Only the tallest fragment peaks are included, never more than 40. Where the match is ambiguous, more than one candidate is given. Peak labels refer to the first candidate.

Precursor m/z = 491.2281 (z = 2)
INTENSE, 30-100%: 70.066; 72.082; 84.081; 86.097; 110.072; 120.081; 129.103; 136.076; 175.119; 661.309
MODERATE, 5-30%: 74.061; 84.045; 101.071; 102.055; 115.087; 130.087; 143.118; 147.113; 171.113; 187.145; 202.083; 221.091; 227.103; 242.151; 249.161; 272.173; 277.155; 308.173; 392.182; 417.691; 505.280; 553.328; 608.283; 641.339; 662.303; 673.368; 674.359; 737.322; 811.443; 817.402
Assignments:
| m/z | ion |
|---|---|
| 70.066 | imm(P) |
| 120.081 | imm(F) |
| 175.119 | y1 |
| 417.691 | y7 2+ |
| 737.322 | y6 |
| 608.283 | y5 |
| 84.045 | imm(E-H2O) |
| 74.061 | imm(T) |
| 102.055 | imm(E) |
Interpretation: FPETTGC(+71.04)R
How sure: 70%
Precursor neutral mass: 980.442 Da

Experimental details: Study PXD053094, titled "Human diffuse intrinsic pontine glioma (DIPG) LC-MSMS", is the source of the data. In terms of species, the sample is from Homo sapiens. Experimental condition: material: anti-Flag immunoprecipitate from whole-cell lysate; extract: Flag affinity pull-down, SDS-PAGE gel bands. Cleaved with trypsin. Instrument: Q Exactive HF (fragmentation by HCD).